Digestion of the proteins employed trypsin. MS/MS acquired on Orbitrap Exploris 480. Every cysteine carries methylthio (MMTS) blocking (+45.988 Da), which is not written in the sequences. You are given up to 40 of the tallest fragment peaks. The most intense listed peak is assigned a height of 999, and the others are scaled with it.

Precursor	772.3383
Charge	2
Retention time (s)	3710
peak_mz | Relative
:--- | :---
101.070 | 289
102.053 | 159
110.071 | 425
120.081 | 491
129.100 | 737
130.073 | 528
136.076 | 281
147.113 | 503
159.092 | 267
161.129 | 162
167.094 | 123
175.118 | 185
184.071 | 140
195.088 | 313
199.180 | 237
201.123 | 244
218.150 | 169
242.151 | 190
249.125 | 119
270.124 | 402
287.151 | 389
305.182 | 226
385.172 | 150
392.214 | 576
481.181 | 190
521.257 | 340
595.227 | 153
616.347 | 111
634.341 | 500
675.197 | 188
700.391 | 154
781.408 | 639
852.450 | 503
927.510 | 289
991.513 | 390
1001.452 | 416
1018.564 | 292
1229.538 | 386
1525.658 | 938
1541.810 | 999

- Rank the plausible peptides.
  QWNNCAFLESSAK
Est. probability: 99%

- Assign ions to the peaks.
    101.070 a1
  120.081 immonium F
  147.113 y1
  159.092 immonium W
  201.123 y2-NH3
  218.150 y2
  287.151 a2
  305.182 y3
  392.214 y4
  521.257 y5
  634.341 y6
  675.197 b5-NH3
  781.408 y7
  852.450 y8
  1001.452 y9
  1229.538 y11